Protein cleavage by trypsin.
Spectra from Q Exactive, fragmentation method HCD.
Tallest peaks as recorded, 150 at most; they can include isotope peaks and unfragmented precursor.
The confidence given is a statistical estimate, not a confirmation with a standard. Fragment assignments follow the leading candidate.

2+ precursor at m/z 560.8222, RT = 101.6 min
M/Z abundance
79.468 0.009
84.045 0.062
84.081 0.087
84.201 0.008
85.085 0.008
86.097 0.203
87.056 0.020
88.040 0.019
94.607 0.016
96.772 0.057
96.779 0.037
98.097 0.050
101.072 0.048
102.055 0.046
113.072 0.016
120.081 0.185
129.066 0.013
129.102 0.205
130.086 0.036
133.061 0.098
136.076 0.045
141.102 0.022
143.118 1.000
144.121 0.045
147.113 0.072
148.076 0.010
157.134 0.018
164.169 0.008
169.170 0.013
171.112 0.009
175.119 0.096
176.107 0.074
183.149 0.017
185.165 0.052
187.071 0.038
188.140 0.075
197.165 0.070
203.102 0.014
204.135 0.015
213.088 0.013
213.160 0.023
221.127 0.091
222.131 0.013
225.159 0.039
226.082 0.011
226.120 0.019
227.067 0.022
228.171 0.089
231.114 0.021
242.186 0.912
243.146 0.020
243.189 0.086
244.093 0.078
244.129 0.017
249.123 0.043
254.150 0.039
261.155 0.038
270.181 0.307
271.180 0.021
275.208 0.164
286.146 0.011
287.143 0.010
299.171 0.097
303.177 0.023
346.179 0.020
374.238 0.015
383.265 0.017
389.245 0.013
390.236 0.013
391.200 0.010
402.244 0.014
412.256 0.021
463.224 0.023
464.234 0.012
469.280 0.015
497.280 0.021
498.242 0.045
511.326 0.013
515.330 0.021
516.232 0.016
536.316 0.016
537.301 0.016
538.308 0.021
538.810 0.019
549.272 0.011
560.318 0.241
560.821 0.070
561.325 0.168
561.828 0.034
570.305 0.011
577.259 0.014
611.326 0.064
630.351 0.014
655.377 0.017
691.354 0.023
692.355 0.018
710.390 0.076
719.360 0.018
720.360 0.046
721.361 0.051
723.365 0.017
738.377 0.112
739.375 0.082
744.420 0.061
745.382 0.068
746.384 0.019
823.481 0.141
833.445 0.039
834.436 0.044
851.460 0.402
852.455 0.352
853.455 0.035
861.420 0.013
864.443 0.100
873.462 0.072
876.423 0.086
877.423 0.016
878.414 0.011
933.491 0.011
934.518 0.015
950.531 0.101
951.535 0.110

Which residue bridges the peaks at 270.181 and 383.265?
Observed 113.084, residue mass 113.084, matched to leucine or isoleucine (L/I).

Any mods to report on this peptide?
Yes, specifically carbamidomethylation on the N-terminus.

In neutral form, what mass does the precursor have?
Using (m/z − 1.00728) × 2, the mass is 1119.630 Da.

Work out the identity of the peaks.
147.113 y1
275.208 y2
536.316 y4
738.377 y6
851.460 y7
950.531 y8
171.112 b1
270.181 b2
383.265 b3
129.102 y1-H2O
130.086 y1-NH3
833.445 y7-H2O
834.436 y7-NH3
143.118 a1
242.186 a2
560.821 prec^2
185.165 int VL-CO
213.160 int VL
243.146 int NK
84.081 imm K-NH3
86.097 imm L/I
87.056 imm N
88.040 imm D
120.081 imm F
85.085 imm K-NH3 M+1
144.121 a1 M+1
243.189 a2 M+1
739.375 y6 M+1
951.535 y8 M+1

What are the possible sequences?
{"(+57.02)-LVLSDFNKK": 0.85}